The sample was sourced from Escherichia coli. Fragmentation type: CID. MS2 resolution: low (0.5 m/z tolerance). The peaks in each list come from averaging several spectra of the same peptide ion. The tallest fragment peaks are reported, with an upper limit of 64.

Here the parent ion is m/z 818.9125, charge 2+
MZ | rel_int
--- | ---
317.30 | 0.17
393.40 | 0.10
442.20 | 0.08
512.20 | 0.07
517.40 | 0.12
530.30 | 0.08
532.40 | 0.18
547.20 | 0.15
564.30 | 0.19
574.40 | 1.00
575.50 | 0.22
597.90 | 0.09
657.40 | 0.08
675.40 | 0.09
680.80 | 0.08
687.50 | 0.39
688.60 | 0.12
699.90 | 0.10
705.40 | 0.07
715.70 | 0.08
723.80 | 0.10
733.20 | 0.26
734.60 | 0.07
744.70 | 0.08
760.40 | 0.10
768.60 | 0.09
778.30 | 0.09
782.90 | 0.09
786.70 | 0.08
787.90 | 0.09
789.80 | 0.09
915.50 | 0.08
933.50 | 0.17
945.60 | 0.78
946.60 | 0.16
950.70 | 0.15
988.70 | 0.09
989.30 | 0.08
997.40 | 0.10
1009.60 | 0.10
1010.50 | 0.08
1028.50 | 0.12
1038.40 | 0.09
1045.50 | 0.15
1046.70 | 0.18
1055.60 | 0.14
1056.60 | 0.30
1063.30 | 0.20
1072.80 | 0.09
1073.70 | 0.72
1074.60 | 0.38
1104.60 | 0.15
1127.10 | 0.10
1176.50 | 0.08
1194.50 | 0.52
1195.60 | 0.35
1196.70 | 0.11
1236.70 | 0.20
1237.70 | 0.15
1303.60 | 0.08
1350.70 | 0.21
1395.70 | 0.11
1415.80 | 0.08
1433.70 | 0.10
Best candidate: TANNYQEEIGSLLGK
Reliability: firm
Also possible: none found
Mods: none; Molecular formula: C70H113N19O26; Calculated monoisotopic mass: 1635.8104 Da; Source protein: Sensor histidine kinase DcuS (dcuS, P0AEC8); Order not shown by the fragments: S11-L12, G14-K15
Assignments: 317.30: y(3), 517.40: y(5), 574.40: y(6), 687.50: y(7), 945.60: y(9), 1073.70: y(10), 1236.70: y(11), 1350.70: y(12), 733.20: y(13)^2, 768.60: y(14)^2, 564.30: b(5), 1433.70: b(13), 1055.60: y(10)-H2O, 1056.60: y(10)-NH3, 547.20: b(5)-NH3, 675.40: b(6)-NH3, 933.50: b(8)-NH3, 1045.50: b(9)-H2O, 1303.60: b(12)-NH3, 1415.80: b(13)-H2O, 575.50: y(6) isotope, 688.60: y(7) isotope, 946.60: y(9) isotope, 1074.60: y(10) isotope, 1237.70: y(11) isotope